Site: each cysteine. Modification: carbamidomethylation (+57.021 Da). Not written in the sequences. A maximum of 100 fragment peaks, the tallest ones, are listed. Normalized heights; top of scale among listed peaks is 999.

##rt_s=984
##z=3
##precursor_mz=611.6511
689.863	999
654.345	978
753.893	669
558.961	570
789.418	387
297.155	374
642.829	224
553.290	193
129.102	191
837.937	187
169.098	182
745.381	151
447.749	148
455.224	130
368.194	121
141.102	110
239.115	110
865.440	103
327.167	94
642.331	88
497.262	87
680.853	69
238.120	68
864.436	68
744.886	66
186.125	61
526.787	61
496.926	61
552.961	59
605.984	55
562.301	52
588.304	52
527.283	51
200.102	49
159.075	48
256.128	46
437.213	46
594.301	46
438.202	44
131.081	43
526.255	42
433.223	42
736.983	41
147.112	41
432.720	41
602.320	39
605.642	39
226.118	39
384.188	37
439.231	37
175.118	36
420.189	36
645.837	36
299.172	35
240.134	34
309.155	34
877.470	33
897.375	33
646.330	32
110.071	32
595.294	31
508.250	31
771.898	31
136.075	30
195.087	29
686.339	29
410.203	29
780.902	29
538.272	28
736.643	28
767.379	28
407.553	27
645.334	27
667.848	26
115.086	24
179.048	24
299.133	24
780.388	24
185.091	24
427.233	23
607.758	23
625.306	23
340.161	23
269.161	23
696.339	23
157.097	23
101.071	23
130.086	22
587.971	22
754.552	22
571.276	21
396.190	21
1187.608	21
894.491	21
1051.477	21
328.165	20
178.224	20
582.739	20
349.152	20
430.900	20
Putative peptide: ASPAQASPAGTPPGRASPGR
Probability: 0.90
Close rivals: n/a
Mass error: +1.4 ppm
Observed mass: 1831.931 Da
Assignments: [(175.118, "y1"), (894.491, "y9"), (447.749, "y9²⁺"), (526.787, "y11²⁺"), (562.301, "y12²⁺"), (654.345, "y14²⁺"), (689.863, "y15²⁺"), (753.893, "y16²⁺"), (789.418, "y17²⁺"), (837.937, "y18²⁺"), (558.961, "y18³⁺"), (587.971, "y19³⁺"), (159.075, "b2"), (256.128, "b3"), (327.167, "b4"), (455.224, "b5"), (200.102, "y4-NH3²⁺"), (877.470, "y9-NH3"), (439.231, "y9-NH3²⁺"), (602.320, "y13-NH3²⁺"), (645.334, "y14-H2O²⁺"), (645.837, "y14-NH3²⁺"), (680.853, "y15-H2O²⁺"), (744.886, "y16-H2O²⁺"), (745.381, "y16-NH3²⁺"), (780.902, "y17-NH3²⁺"), (238.120, "b3-H2O"), (309.155, "b4-H2O"), (437.213, "b5-H2O"), (438.202, "b5-NH3"), (508.250, "b6-H2O"), (131.081, "a2"), (299.172, "a4"), (427.233, "a5"), (605.642, "precursor-H2O³⁺"), (141.102, "PA-CO internal"), (157.097, "SP-CO internal"), (169.098, "PA internal"), (185.091, "SP internal"), (226.118, "PAG internal"), (297.155, "PAQ internal"), (368.194, "PAQA internal"), (384.188, "SPAQ internal"), (101.071, "immonium Q")]

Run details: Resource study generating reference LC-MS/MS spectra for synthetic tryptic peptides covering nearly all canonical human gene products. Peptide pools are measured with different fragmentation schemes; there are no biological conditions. Fragmentation: HCD. Material: synthetic peptides.